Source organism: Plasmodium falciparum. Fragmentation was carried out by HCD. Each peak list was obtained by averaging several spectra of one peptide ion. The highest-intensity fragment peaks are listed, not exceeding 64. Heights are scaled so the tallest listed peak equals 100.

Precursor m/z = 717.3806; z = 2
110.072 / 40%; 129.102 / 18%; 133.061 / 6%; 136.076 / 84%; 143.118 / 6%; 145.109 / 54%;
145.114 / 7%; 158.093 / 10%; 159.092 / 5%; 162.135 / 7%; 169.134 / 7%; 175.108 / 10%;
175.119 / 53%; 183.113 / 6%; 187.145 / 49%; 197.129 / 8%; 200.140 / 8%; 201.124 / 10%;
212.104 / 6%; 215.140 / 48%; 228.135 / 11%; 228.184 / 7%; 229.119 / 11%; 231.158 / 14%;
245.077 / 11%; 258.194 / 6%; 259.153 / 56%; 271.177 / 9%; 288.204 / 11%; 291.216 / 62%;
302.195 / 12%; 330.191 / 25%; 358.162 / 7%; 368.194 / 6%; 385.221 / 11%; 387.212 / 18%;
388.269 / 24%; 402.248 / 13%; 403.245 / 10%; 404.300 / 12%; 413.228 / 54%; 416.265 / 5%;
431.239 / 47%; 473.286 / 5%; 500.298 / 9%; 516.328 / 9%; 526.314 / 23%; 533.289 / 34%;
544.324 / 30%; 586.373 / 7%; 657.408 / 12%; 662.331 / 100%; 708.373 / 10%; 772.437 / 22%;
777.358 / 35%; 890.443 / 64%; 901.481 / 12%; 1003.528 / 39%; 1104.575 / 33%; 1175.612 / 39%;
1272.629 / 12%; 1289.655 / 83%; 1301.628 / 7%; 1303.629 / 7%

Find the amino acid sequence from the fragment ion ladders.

The precursor is at m/z 717.3806, its charge is 2+, and its neutral mass is 1432.747 Da.

The y ions, taken from the C-terminus, build up from water plus a proton (19.018):
y1 175.119: +156.101 = R
y2 288.204: +113.085 = L/I
y3 402.248: +114.044 = N
y4 533.289: +131.041 = M
y5 662.331: +129.042 = E
y6 777.358: +115.027 = D
y7 890.443: +113.085 = L/I
y8 1003.528: +113.085 = L/I
y9 1104.575: +101.047 = T
y10 1175.612: +71.037 = A
Gap between the last y ion and the whole peptide (MH+): 258.14 = N with the terminal +144.10

Reading the b ions from the N-terminus, with a proton (1.007) as the start:
b1 259.153: +258.146 = N with the terminal +144.10
b2 330.191: +71.038 = A
b3 431.239: +101.048 = T
b4 544.324: +113.085 = L/I
b5 657.408: +113.084 = L/I
b6 772.437: +115.029 = D
b7 901.481: +129.044 = E

Peptide matched to the spectrum: (itraq4)-NATIIDEMNLR, computed mass 1432.747 Da. Caveat: nothing in these steps tells L from I.

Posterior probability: 99%
Peak annotations:
intact tag	145.11
y1-NH3	158.09
y1	175.12
internal TI-CO	187.15
internal TI-H2O	197.13
internal NL-CO	200.14
internal ID-CO	201.12
internal TI	215.14
internal NL	228.14
internal ID	229.12
a1	231.16
internal DE	245.08
b1	259.15
y2-NH3	271.18
y2	288.20
a2	302.20
b2	330.19
internal IDE	358.16
y3-NH3	385.22
y3	402.25
a3	403.25
b3-H2O	413.23
b3	431.24
a4	516.33
b4-H2O	526.31
y4	533.29
b4	544.32
b5	657.41
y5	662.33
precursor-H2O++	708.37
b6	772.44
y6	777.36
y7	890.44
b7	901.48
y8	1003.53
y9	1104.58
y10	1175.61